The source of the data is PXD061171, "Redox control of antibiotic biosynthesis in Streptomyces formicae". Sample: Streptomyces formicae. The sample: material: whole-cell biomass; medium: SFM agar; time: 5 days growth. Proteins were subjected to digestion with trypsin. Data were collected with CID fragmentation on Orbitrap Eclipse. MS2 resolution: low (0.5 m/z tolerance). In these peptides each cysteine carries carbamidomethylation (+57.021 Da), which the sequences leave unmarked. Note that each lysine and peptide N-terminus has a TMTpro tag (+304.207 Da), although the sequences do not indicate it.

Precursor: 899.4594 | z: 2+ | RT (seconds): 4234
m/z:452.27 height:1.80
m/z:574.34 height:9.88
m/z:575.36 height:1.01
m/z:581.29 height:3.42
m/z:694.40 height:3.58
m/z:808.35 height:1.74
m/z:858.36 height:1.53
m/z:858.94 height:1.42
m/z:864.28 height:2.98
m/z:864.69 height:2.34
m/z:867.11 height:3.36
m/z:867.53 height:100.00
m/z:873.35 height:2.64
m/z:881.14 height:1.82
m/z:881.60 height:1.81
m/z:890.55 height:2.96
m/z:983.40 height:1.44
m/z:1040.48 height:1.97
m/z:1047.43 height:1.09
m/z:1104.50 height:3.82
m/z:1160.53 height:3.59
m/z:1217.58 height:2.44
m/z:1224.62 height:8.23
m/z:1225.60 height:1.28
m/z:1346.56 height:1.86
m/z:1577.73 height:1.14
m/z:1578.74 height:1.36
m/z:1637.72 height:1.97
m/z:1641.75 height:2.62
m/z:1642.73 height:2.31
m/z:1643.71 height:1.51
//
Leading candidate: FEIGGPM(+15.99)GDAGLTGR
Certainty: 90%
Close rivals: none close
Molecular formula: C71[13C]7H125N19[15N]2O25S; Precursor mass error: -0.5 ppm; Share of listed intensity explained: 21%; Cleavages seen: 4 of 14; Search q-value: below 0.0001; From protein: S-adenosylmethionine synthase (metK, A0ABY3WMX8); Location: 253-267; Measured neutral mass: 1796.904 Da; Residues whose order the peaks leave open: G4-D9, A10-R15
Explained peaks:
574.34: y6
1104.50: y12
1217.58: y13
452.27: b1
581.29: b2
694.40: b3
1224.62: b9
890.55: precursor-H2O++
575.36: y6 iso1
1225.60: b9 iso1